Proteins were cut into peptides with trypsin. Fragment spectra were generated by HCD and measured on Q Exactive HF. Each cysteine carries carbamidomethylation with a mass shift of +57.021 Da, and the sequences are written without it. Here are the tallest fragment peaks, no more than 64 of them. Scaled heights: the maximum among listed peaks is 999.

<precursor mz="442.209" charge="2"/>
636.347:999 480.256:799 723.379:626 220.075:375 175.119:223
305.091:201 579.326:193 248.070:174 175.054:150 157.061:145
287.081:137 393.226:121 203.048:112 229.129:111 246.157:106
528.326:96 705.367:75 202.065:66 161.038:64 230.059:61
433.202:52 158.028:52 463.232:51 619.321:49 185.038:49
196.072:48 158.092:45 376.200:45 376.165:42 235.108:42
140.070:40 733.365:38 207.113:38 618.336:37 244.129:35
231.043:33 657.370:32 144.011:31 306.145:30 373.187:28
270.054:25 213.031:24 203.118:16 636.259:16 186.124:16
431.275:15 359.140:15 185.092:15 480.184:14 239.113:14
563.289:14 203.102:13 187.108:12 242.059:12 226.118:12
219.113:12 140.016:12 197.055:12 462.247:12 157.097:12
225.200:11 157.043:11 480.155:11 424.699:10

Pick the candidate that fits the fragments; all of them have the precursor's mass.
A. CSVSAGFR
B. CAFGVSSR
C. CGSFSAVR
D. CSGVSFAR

Select D (CSGVSFAR). The number of matched b and y ions is 4 for A, 2 for B, 4 for C and 9 for D.

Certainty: 0.99
Peak annotations: 157.097: internal-GV, 158.092: y1-17, 175.119: y1, 187.108: internal-VS, 207.113: internal-SF-28, 219.113: internal-FA, 220.075: a2, 226.118: internal-SGV-18, 229.129: y2-17, 230.059: b2-18, 235.108: internal-SF, 244.129: internal-SGV, 246.157: y2, 248.070: b2, 287.081: b3-18, 305.091: b3, 306.145: internal-SFA, 376.200: y3-17, 393.226: y3, 433.202: prec-18(2+), 462.247: y4-18, 463.232: y4-17, 480.256: y4, 579.326: y5, 618.336: y6-18, 619.321: y6-17, 636.347: y6, 705.367: y7-18, 723.379: y7